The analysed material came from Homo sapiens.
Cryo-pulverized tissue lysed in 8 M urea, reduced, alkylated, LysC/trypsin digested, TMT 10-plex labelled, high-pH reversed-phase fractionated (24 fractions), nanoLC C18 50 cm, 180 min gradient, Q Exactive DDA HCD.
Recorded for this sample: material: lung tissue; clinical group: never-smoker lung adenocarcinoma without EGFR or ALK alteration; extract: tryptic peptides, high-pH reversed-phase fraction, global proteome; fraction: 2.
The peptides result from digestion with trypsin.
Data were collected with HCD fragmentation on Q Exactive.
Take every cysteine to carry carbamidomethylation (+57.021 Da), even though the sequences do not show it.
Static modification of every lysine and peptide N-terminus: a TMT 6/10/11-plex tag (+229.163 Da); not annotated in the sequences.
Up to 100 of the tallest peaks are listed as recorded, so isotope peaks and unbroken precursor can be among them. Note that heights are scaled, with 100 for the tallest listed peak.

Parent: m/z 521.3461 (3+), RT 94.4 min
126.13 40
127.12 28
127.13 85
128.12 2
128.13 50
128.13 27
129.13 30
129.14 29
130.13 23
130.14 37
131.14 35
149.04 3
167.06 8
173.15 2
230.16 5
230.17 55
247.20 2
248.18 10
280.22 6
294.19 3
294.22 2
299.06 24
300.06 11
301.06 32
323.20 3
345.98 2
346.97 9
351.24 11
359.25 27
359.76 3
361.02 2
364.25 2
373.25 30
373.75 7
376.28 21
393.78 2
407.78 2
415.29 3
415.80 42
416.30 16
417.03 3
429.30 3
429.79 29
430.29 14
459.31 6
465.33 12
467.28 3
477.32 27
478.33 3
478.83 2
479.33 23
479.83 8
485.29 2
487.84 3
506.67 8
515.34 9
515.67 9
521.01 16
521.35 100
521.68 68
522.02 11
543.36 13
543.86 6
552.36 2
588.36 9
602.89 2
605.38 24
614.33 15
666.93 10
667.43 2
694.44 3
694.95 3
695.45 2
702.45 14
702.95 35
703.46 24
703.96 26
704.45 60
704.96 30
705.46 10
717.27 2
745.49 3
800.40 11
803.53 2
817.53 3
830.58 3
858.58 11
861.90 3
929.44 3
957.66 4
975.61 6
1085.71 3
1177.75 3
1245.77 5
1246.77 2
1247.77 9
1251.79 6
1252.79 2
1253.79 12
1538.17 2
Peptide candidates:
1) KGTLVQTK (firm)
Chemical formula: C62[13C]12H131N14[15N]3O18
Calculated monoisotopic mass: 1561.0172 Da
Error: -0.4 ppm
Explained intensity: 66%
Cleavages seen: 6 of 7
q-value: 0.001
Precursor neutral mass: 1561.016 Da
Order taken from the database: G2-T3
Fragment ions:
mz,ion
376.28,y1
477.32,y2
605.38,y3
704.45,y4
817.53,y5
975.61,y7
294.22,b1^2
745.49,b3
373.25,b3^2
858.58,b4
429.79,b4^2
957.66,b5
479.33,b5^2
1085.71,b6
543.36,b6^2
459.31,y2-18
230.16,y2-18^2
588.36,y3-17
294.19,y3-18^2
364.25,b3-18^2
830.58,a4
515.34,p-18^3
515.67,p-17^3
521.35,p^3
230.17,tag ion
126.13,reporter
127.12,reporter
127.13,reporter
128.12,reporter
128.13,reporter
128.13,reporter
129.13,reporter
129.14,reporter
130.13,reporter
130.14,reporter
131.14,reporter
373.75,b3^2 iso1
430.29,b4^2 iso1
478.33,y2 iso1
479.83,b5^2 iso1
521.68,p^3 iso1
522.02,p^3 iso2
543.86,b6^2 iso1
705.46,y4 iso1